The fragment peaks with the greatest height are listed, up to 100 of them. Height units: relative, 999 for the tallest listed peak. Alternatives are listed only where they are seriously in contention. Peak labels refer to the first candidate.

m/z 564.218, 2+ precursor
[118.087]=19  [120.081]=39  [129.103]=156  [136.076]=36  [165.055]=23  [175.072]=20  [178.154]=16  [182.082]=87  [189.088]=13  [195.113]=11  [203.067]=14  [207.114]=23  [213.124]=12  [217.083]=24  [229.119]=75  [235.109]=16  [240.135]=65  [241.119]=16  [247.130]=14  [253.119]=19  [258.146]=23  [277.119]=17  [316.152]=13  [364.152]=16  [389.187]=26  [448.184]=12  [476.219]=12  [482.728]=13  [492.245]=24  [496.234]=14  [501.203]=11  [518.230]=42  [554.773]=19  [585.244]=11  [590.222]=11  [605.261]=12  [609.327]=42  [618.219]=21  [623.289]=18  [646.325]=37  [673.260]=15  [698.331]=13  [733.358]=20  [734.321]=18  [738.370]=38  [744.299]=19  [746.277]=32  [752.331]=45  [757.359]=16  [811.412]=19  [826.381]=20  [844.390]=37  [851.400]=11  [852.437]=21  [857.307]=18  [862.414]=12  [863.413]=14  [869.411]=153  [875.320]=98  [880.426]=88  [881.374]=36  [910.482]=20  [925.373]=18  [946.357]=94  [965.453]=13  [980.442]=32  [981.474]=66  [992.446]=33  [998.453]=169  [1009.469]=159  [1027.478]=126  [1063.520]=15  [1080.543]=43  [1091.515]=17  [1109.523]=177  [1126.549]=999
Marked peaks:
imm(Y): 136.076
a2: 175.072
y1: 182.082
b2: 203.067
y2-18: 235.109
y2: 253.119
y3-18: 364.152
a5: 590.222
b5: 618.219
b6: 746.277
b7-18: 857.307
b7: 875.320
y7: 925.373
b8: 946.357
Candidates, best first:
1) DSDYHQEAY: fairly confident
Modified residues: none
Elemental formula: C48H62N12O20
Calculated mass: 1126.4203 Da
Share of listed intensity explained: 13%
Bond coverage: 5 of 8
Precursor neutral mass: 1126.421 Da
Likely interfering peptide: KEMEKSFEV [z=2] - y1 118.087, y2 247.130, b2 258.146, b3 389.187, b4 518.230, y5 609.327, b5 646.325, b6 733.358, y6 738.370, y7 869.411, b7 880.426, y8 998.453, b8 1009.469

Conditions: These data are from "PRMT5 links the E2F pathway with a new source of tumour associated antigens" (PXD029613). Sample source (organism): Homo sapiens. The sample: strain: HCT116; material: colon cancer cells. Was there a digestion step? No, the peptides were measured without protease treatment. Data were collected on Orbitrap Fusion Lumos.